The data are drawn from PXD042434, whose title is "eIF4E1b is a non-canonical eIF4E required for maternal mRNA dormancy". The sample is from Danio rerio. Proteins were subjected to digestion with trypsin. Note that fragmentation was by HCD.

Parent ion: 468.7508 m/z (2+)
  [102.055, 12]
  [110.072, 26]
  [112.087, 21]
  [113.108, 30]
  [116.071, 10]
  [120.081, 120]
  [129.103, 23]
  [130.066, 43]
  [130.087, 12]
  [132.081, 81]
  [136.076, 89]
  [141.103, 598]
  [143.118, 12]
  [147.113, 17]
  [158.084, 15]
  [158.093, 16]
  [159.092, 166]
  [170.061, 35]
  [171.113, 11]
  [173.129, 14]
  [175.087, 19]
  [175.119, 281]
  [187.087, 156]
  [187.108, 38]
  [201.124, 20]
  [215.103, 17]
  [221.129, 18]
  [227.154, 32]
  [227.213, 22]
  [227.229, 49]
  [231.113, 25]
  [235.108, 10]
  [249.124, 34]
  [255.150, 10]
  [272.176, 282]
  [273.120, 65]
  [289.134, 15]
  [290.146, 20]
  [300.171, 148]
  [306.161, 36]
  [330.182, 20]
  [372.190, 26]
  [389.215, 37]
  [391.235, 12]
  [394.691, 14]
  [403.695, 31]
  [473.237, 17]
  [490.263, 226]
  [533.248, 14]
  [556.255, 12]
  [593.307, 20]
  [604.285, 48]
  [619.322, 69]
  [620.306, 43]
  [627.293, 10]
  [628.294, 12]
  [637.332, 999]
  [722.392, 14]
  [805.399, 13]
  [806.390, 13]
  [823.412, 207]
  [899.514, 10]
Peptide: LWFTVDR - 99%
Molecular formula: C45H65N11O11; Calculated monoisotopic mass: 935.4865 Da; Error: +0.6 ppm; Cleavages seen: 6 of 6; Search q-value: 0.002; Species: Danio rerio; Neutral mass: 935.487 Da
Peak labels: 175.119 y1, 290.146 y2, 389.215 y3, 490.263 y4, 637.332 y5, 823.412 y6, 300.171 b2, 158.093 y1-NH3, 273.120 y2-NH3, 372.190 y3-NH3, 473.237 y4-NH3, 619.322 y5-H2O, 620.306 y5-NH3, 805.399 y6-H2O, 806.390 y6-NH3, 403.695 y6-NH3++, 272.176 a2, 173.129 int TV-CO, 187.108 int VD-CO, 201.124 int TV, 215.103 int VD, 221.129 int FT-CO, 231.113 int FT-H2O, 249.124 int FT, 112.087 imm(R-NH3), 120.081 imm(F), 159.092 imm(W)